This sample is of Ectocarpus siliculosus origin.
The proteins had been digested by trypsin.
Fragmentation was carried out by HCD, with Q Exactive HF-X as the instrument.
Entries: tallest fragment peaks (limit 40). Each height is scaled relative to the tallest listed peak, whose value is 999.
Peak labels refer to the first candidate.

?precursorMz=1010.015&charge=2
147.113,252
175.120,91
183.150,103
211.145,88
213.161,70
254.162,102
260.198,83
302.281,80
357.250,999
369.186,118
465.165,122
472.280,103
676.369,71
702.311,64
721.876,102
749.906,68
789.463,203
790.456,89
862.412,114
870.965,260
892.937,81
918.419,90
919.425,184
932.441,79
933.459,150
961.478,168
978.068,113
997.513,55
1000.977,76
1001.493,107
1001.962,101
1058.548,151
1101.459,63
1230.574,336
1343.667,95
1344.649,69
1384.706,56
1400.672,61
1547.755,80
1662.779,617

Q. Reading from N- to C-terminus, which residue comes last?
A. It is lysine (K).

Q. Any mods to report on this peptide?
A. No, nothing to report.

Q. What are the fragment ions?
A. 147.113 y1 | 183.150 internal-PL-CO | 211.145 internal-PL | 260.198 y2 | 357.250 y3 | 472.280 y4 | 676.369 y6 | 749.906 y14 2+ | 789.463 y7 | 862.412 b7 | 870.965 y16 2+ | 961.478 b8 | 1001.493 p-NH3 2+ | 1058.548 y10 | 1230.574 b11 | 1343.667 b12 | 1400.672 b13 | 1547.755 b14 | 1662.779 b15

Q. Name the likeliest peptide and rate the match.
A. YDIEQGRVPGDIGFDPLK
Confidence in the match: 99%
Could also be: none

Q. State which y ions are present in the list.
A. y1, y2, y3, y4, y6, y7, y10, y14 and y16.

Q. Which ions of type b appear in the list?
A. b7, b8, b11, b12, b13, b14 and b15.